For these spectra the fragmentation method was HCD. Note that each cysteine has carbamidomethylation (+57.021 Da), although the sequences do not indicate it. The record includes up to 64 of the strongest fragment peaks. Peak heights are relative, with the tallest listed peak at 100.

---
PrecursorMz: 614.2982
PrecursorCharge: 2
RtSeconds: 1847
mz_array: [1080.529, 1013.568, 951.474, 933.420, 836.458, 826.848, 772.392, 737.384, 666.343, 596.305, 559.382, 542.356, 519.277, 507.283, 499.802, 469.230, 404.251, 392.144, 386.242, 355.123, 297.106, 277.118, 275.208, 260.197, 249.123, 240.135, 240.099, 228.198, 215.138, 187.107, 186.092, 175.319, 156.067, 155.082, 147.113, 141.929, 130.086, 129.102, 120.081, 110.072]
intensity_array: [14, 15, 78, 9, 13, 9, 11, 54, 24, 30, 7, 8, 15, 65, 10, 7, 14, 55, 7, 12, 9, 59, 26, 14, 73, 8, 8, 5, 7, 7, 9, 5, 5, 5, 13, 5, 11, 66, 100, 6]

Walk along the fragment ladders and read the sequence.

The precursor's neutral mass is 1226.582 Da, given m/z 614.2982 and charge 2+.

Starting from water plus a proton (19.018), the y series reads from the C-terminus:
y1 147.113: +128.095 = K
y2 275.208: +128.095 = K
y3 404.251: +129.043 = E
y4 519.277: +115.026 = D
y5 666.343: +147.066 = F
y6 737.384: +71.041 = A
y7 836.458: +99.074 = V
y8 951.474: +115.016 = D
y9 1080.529: +129.055 = E
Gap from the last y ion to MH+: 147.06 = F

The b ions, taken from the N-terminus, build up from a proton (1.007):
b2 277.118: +276.111 = maybe E + F; order not shown
b3 392.144: +115.026 = D

The spectrum matches FEDVAFDEKK, whose calculated mass is 1226.582 Da.

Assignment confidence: high, 99%
Matched peaks: Imm-F = 120.081; y1-H2O = 129.102; y1-NH3 = 130.086; y1 = 147.113; a2 = 249.123; y2 = 275.208; b2 = 277.118; y3-H2O = 386.242; b3 = 392.144; y3 = 404.251; y4 = 519.277; y5 = 666.343; y6 = 737.384; y7 = 836.458; y8 = 951.474; y9 = 1080.529